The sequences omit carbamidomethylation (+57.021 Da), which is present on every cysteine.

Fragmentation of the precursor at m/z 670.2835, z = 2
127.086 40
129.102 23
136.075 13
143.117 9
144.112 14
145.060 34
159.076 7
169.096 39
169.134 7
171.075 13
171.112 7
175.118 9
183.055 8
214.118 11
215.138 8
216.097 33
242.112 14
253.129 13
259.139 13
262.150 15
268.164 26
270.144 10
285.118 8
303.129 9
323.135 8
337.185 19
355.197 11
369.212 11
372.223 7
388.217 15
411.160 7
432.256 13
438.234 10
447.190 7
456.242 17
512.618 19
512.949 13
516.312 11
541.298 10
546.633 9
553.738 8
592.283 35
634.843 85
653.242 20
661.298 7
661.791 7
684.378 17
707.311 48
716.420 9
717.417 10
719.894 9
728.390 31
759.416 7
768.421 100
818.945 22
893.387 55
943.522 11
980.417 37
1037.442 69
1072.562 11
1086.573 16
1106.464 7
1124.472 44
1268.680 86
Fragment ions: 1037.442 (y9+), 893.387 (y7+), 707.311 (y6+), 1124.472 (y10+), 980.417 (y8+), 592.283 (y5+), 145.060 (b2+), 216.097 (b3+), 262.150 (y2+), 432.256 (y4+), 303.129 (b4+), 175.118 (y1+), 285.118 (b4-H2O+), 553.738 (y10-H2O++), 1106.464 (y10-H2O+)
Best candidate: SGASGSWDCGLSR (near certain, 99%)
Molecular formula: C53H82N18O21S; Mass error: -7.3 ppm; Bonds covered: 10 of 12; Taxon: Homo sapiens

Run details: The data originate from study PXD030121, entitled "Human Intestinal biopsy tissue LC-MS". In terms of species, the sample is from Homo sapiens. Conditions of this sample: material: colon biopsy tissue; clinical group: severe ulcerative colitis; treatment: none (no infliximab history). Proteins were proteolysed with trypsin. Precursors were fragmented using HCD; instrument: Orbitrap Exploris 480.